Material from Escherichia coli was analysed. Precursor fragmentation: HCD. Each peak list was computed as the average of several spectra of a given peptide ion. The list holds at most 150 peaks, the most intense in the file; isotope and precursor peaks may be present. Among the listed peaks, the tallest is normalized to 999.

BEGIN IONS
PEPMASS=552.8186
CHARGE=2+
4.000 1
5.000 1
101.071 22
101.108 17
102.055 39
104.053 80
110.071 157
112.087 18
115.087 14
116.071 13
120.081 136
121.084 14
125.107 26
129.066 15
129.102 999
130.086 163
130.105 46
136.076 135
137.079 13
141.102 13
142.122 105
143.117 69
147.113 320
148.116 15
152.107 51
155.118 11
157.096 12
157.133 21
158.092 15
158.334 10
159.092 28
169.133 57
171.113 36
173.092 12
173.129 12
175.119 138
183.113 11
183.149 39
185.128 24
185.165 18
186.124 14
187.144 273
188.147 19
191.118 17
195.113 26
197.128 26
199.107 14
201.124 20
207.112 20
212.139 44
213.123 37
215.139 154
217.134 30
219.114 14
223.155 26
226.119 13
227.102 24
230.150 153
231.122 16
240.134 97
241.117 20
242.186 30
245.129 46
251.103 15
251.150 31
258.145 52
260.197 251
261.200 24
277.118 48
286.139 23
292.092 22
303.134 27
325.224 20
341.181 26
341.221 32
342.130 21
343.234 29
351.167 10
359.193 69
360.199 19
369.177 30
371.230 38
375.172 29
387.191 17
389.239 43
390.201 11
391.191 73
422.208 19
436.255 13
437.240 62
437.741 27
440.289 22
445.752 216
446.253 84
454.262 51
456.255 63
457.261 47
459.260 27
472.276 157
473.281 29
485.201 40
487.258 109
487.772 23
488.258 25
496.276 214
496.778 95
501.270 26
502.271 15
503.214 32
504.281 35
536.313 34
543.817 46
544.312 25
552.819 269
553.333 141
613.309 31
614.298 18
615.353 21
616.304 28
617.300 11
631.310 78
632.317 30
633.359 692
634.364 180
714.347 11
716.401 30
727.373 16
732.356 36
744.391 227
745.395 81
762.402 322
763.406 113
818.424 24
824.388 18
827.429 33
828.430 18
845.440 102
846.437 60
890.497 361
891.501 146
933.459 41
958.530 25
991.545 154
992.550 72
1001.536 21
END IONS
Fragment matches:
- y1, 147.113
- y2, 260.197
- y3, 389.239
- y4, 536.313
- y5, 633.359
- y6, 762.402
- y7, 890.497
- y7++, 445.752
- y8, 991.545
- y8++, 496.276
- b2, 215.139
- b3, 343.234
- b4, 472.276
- b6, 716.401
- b7, 845.440
- b8, 958.530
- y1-H2O, 129.102
- y1-NH3, 130.086
- y2-H2O, 242.186
- y3-H2O, 371.230
- y5-H2O, 615.353
- y6-H2O, 744.391
- y7-NH3++, 437.240
- b2-H2O, 197.128
- b3-H2O, 325.224
- b4-H2O, 454.262
- b7-H2O, 827.429
- a2, 187.144
- p-H2O++, 543.817
- p++, 552.819
- internal-EP-CO, 199.107
- internal-TK-H2O, 212.139
- internal-PF-CO, 217.134
- internal-EP, 227.102
- internal-TK, 230.150
- internal-KE-H2O, 240.134
- internal-PF, 245.129
- internal-KE, 258.145
- internal-FE, 277.118
- internal-TKE-H2O, 341.181
- internal-TKE, 359.193
- internal-FEI, 390.201
- internal-PFEI, 487.258
- internal-KEPF, 502.271
- internal-EPFE, 503.214
- Imm-K, 101.108
- Imm-E, 102.055
- Imm-F, 120.081
- Imm-F 13C, 121.084
- y1-H2O 13C, 130.105
- y1 13C, 148.116
- a2 13C, 188.147
- y2 13C, 261.200
- internal-TKE 13C, 360.199
- y7-NH3++ 13C, 437.741
- y7++ 13C, 446.253
- b4 13C, 473.281
- internal-PFEI 13C, 488.258
- y8++ 13C, 496.778
- p-H2O++ 13C, 544.312
- y5 13C, 634.364
- y6-H2O 13C, 745.395
- y6 13C, 763.406
- b7-H2O 13C, 828.430
- b7 13C, 846.437
- y7 13C, 891.501
- y8 13C, 992.550
Ranked matches:
  LTKEPFEIK: confident, 99%
Mods: none
Molecular formula: C52H85N11O15
Intensity explained: 74%
Backbone bonds with an ion: 8 of 8
Protein: Glucarate dehydratase (gudD, P0AES2)
Location: 378-386